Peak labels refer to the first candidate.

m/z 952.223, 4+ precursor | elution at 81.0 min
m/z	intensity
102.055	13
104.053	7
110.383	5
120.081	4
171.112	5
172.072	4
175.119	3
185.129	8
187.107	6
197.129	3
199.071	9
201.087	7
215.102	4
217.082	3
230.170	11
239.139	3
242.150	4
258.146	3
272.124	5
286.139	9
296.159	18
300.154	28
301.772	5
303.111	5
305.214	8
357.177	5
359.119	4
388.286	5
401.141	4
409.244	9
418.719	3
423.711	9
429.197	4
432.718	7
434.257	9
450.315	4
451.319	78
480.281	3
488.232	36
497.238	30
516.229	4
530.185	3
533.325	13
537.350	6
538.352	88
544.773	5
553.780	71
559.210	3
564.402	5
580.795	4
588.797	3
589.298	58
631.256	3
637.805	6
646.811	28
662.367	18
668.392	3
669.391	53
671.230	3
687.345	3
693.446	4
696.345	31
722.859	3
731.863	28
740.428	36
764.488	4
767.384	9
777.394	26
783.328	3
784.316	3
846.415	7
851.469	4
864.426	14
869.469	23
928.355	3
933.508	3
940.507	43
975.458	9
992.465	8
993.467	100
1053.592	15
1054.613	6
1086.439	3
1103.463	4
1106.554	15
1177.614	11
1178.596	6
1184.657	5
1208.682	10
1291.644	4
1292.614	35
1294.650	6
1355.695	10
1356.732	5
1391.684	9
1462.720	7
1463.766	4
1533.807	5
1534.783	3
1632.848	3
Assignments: immonium E = 102.055, immonium M = 104.053, int(VAA) = 242.150, int(AVS) = 258.146, int(AEA) = 272.124, int(ADV) = 286.139, int(LAD) = 300.154, int(GNM) = 303.111, tag ion = 305.214, int(ADVA) = 357.177, int(ELAD) = 429.197, b1 = 434.257, y1 = 451.319, b2 = 533.325, b3 = 662.367, b4 = 777.394, b5-H2O = 846.415, b5 = 864.426, b6-H2O = 975.458, b6 = 993.467, b7 = 1106.554, b9 = 1292.614, b10 = 1391.684, b11 = 1462.720
Proposed peptides:
1. [TMTpro]-EVEDSELADVAAVSAGNNYEVGNMIAEAMAK[TMTpro] [90%]
Molecular formula: C149[13C]14H263N37[15N]4O58S2
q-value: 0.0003
Precursor neutral mass: 3804.863 Da
Residues whose order the peaks leave open: A8-D9, A12-A30

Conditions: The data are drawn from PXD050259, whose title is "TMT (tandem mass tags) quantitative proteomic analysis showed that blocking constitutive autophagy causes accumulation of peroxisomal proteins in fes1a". The sample derives from Arabidopsis thaliana. The peptides result from digestion with trypsin. Tandem mass spectra were obtained on Q Exactive HF by means of HCD fragmentation.